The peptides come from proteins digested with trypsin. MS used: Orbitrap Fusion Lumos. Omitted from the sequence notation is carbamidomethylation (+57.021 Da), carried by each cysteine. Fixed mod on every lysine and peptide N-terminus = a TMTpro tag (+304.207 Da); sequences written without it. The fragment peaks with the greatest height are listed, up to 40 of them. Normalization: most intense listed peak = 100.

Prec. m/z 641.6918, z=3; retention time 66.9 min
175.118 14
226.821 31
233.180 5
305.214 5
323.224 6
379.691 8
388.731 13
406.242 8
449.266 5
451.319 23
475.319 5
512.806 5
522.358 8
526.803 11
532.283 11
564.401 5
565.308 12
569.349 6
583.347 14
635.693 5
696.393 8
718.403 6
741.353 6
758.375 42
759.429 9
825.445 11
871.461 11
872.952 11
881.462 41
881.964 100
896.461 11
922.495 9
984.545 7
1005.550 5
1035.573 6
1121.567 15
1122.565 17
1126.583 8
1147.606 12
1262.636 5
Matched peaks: 175.12: y1 | 305.21: whole tag | 379.69: y7^2 | 388.73: b4^2 | 526.80: b6^2 | 532.28: y5 | 565.31: y10-18^2 | 583.35: b7^2 | 635.69: precursor-18^3 | 696.39: b9^2 | 741.35: y7-17 | 758.38: y7 | 759.43: b4-17 | 825.45: b12^2 | 871.46: y8 | 922.50: b5-17 | 984.55: y9 | 1035.57: b6-17 | 1147.61: y10 | 1262.64: y11
What it could be:
1. SLRDYLLPENSGVR [99%]
PTMs: only the fixed ones
Explained intensity: 40%
Bonds covered: 8 of 13
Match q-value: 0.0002
Order taken from the database: S1-R3, P8-E9, N10-G12